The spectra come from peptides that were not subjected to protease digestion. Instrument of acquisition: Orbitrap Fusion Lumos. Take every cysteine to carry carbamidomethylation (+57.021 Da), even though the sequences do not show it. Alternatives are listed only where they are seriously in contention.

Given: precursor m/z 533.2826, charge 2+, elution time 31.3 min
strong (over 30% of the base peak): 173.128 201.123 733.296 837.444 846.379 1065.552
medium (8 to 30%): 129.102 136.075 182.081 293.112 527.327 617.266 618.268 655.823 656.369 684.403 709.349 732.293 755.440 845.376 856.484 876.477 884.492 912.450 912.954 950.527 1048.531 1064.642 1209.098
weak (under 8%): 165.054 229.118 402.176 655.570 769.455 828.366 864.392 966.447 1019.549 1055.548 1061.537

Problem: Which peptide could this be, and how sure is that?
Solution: DLKKQAAEY, probability 0.99

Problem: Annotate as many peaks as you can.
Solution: 136.075 immonium Y, 182.081 y1, 201.123 a2, 229.118 b2, 293.112 y2-H2O, 684.403 b6, 709.349 y6, 755.440 b7, 837.444 y7, 950.527 y8, 1065.552 precursor

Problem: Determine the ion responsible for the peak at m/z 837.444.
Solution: m/z 837.444 is y7: the last 7 residues (KKQAAEY), charge 1+.